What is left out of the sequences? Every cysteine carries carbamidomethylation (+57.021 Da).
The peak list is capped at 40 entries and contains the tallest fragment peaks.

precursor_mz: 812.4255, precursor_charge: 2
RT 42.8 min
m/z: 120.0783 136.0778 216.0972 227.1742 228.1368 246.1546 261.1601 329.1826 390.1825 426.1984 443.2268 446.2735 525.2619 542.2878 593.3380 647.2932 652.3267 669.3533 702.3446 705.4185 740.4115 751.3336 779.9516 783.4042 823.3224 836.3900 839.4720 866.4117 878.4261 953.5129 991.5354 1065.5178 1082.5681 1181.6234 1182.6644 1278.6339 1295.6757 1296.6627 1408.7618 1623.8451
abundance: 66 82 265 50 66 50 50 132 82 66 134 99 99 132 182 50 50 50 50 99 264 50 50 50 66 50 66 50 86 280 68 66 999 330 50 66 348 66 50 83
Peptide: TNLNVENVFFSIAR - almost certain, 99%
Formula: C73H114N20O22; Monoisotopic mass: 1622.8417 Da; Intensity explained: 76%; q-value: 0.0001; Source protein: Ras-related protein like (CEY00_Acc30237, A0A2R6PF90); Position in protein: 162-175; Precursor neutral mass: 1622.836 Da
Explained peaks: 246.1546 [y2 +AR] | 446.2735 [y4 +SI] | 593.3380 [y5 +F] | 740.4115 [y6 +F] | 839.4720 [y7 +V] | 953.5129 [y8 +N] | 1082.5681 [y9 +E] | 1181.6234 [y10 +V] | 1295.6757 [y11 +N] | 1408.7618 [y12 +L] | 216.0972 [b2 +TN] | 329.1826 [b3 +L] | 443.2268 [b4 +N] | 542.2878 [b5 +V] | 1065.5178 [y9-17] | 1278.6339 [y11-17] | 426.1984 [b4-17] | 525.2619 [b5-17] | 1623.8451 [prec] | 120.0783 [imm. F]

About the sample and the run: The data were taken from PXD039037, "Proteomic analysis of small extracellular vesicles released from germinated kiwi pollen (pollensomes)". The sample material stems from Actinidia chinensis. The sample: material: extracellular vesicles from pollen; treatment: germinated pollen; medium: germination medium (10% sucrose, boric acid, calcium nitrate). Enzyme used for proteolysis: trypsin. The mass spectrometer used for acquisition was TripleTOF 6600.